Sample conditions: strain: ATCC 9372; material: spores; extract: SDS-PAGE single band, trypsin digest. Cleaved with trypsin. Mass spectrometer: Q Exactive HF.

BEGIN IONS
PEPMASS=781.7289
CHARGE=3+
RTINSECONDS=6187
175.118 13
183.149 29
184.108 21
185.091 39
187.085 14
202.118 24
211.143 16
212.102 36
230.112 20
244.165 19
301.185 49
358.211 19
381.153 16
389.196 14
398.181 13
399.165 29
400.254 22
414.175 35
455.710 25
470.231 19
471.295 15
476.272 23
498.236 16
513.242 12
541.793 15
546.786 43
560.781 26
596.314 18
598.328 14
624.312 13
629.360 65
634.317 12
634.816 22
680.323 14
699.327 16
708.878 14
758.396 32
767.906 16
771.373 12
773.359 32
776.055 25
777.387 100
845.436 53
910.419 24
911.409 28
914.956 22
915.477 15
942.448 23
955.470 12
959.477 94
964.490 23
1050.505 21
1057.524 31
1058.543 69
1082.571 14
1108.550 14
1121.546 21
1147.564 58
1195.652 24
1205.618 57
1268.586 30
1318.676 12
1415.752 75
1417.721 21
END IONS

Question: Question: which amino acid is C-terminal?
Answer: That is lysine (K).

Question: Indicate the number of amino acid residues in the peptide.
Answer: Length: 21 residues.

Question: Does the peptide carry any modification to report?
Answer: None to report.

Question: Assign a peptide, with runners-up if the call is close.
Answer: QTWVFEHPIFVNSEGTAVGPK
How sure: 99%
Other candidates: n/a

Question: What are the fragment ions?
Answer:
183.149 → int PI-CO
202.118 → a2
211.143 → int PI
212.102 → b2-H2O
230.112 → b2
244.165 → y2
301.185 → y3
358.211 → int PIF
398.181 → b3-H2O
399.165 → b3-NH3
400.254 → y4
414.175 → int FEH
455.710 → b7-H2O++
471.295 → y5
498.236 → b4-NH3
513.242 → b8++
560.781 → b9-H2O++
629.360 → y7
634.317 → b10-H2O++
634.816 → b10-NH3++
758.396 → y8
767.906 → y15-H2O++
773.359 → b6-H2O
776.055 → precursor-NH3+++
845.436 → y9
910.419 → b7-H2O
911.409 → b7-NH3
914.956 → y17++
942.448 → y10-NH3
955.470 → y18-H2O++
959.477 → y10
964.490 → y18++
1050.505 → b19++
1057.524 → y19++
1058.543 → y11
1121.546 → b9-NH3
1205.618 → y12
1268.586 → b10-NH3
1318.676 → y13
1415.752 → y14